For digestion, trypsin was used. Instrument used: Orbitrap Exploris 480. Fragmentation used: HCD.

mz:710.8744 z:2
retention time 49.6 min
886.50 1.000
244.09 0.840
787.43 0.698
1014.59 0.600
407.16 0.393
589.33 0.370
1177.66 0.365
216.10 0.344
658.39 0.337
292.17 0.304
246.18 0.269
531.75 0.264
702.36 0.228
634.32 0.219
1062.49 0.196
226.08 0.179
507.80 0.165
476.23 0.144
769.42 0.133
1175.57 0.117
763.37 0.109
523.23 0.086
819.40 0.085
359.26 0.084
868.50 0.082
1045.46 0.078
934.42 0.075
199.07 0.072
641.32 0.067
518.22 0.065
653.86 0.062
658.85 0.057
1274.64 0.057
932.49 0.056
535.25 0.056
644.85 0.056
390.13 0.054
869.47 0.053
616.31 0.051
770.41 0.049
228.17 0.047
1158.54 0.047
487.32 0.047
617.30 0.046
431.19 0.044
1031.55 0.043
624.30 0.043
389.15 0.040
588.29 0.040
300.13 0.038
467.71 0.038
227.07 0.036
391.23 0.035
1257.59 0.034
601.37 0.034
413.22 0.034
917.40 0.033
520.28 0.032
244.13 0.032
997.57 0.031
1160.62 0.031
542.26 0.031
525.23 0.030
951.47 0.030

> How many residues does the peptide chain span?
The peptide is 12 residues long.

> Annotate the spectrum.
* 246.18 = y2
* 359.26 = y3
* 487.32 = y4
* 601.37 = y5
* 658.39 = y6
* 787.43 = y7
* 886.50 = y8
* 1014.59 = y9
* 507.80 = y9++
* 1177.66 = y10
* 589.33 = y10++
* 653.86 = y11++
* 244.09 = b2
* 407.16 = b3
* 535.25 = b4
* 634.32 = b5
* 763.37 = b6
* 934.42 = b8
* 467.71 = b8++
* 1062.49 = b9
* 531.75 = b9++
* 1175.57 = b10
* 588.29 = b10++
* 1274.64 = b11
* 228.17 = y2-H2O
* 769.42 = y7-H2O
* 868.50 = y8-H2O
* 869.47 = y8-NH3
* 997.57 = y9-NH3
* 644.85 = y11-H2O++
* 226.08 = b2-H2O
* 227.07 = b2-NH3
* 389.15 = b3-H2O
* 390.13 = b3-NH3
* 518.22 = b4-NH3
* 616.31 = b5-H2O
* 617.30 = b5-NH3
* 917.40 = b8-NH3
* 1045.46 = b9-NH3
* 523.23 = b9-NH3++
* 1158.54 = b10-NH3
* 216.10 = a2
* 702.36 = p-NH3++
* 292.17 = internal YK
* 300.13 = internal GNQ
* 391.23 = internal YKV
* 413.22 = internal GNQL
* 520.28 = internal EYKV

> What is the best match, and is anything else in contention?
NEYKVEGNQLVK
ID confidence: 99%

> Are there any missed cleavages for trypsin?
Yes: after K4 (1 in all).